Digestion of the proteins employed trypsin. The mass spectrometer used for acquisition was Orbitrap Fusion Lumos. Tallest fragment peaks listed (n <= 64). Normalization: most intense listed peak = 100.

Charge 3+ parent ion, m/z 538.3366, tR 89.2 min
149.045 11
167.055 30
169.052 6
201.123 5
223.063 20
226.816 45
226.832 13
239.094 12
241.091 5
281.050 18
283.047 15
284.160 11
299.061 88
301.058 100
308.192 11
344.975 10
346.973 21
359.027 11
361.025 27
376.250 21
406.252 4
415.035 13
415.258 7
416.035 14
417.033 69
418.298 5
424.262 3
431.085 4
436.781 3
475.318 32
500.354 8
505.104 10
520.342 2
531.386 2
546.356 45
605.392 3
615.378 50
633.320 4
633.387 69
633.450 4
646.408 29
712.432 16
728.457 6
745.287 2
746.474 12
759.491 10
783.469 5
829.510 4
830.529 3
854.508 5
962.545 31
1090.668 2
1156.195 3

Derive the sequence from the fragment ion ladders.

The uncharged mass of the precursor at m/z 538.3366 (3+) is 1611.988 Da.

From a start of water plus a proton (19.018), the y ions read from the C-terminal end:
y(n) 500.354: +481.336 = a gap, left open
y(n) 615.378: +115.024 = D
y(n) 712.432: +97.054 = P
y(n) 783.469: +71.037 = A
y(n) 854.508: +71.039 = A
Interval from the last y ion to the full peptide (MH+): 758.49 = a gap, left open

b ions read from the N-terminal end; the starting point is a proton (1.007):
b1 418.298: +417.291 = L/I with the terminal +304.21
b2 531.386: +113.088 = L/I
b3 646.408: +115.022 = D
b4 759.491: +113.083 = L/I
b5 830.529: +71.038 = A

Reading, N- to C-terminus: [TMTpro]-LLDLAAPD(481.336 Da) (unresolved stretches are given as masses). Leu and Ile weigh the same, so both are written L.

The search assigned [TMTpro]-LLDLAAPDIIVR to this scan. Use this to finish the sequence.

IIVR weighs 481.338, for the gap of 481.336.
Its calculated mass is 1611.988 Da, and the precursor gives 1611.988.

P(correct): 99%
Peak annotations: y5^2 = 308.192, b1 = 418.298, y4 = 500.354, b2 = 531.386, y5 = 615.378, b3 = 646.408, y6 = 712.432, b4 = 759.491, y7 = 783.469, b5 = 830.529, y8 = 854.508